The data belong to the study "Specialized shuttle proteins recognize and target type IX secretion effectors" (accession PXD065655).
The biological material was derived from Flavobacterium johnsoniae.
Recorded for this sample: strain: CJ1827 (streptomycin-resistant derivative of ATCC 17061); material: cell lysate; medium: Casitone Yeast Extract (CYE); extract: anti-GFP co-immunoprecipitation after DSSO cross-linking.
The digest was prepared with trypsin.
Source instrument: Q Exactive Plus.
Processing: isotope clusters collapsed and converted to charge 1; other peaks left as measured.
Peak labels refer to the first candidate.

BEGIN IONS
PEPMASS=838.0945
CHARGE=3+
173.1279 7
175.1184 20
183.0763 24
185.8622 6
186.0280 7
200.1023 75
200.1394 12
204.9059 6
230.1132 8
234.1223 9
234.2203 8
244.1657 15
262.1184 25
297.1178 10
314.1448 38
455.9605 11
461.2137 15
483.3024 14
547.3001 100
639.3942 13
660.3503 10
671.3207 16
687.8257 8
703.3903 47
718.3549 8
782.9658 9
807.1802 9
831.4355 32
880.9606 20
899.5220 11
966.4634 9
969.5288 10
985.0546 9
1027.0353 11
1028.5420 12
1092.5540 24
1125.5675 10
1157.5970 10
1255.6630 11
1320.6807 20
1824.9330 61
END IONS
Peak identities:
- 547.3001: y4
- 200.1023: b2
- 1824.9330: y15
- 703.3903: y6
- 314.1448: b3
- 831.4355: y14++
- 262.1184: NF internal
- 183.0763: b2-NH3
- 1092.5540: y9
- 175.1184: y1
- 461.2137: b4
- 483.3024: y4-CH4SO
- 639.3942: y6-CH4SO
- 297.1178: b3-NH3
- 234.1223: NF-CO internal
- 230.1132: TQ internal
Sequence: AQNFNLYTQLNIEM[Oxidation]IGVPM[Oxidation]KR
Probability: 99%
Alternative assignments: none
Elemental formula: C110H178N30O33S2 | Calculated mass: 2511.2614 Da | Precursor neutral mass: 2511.262 Da | Order not shown by the fragments: A1-Q2, N5-L6, T8-I12, E13-I15, G16-V17, P18-K20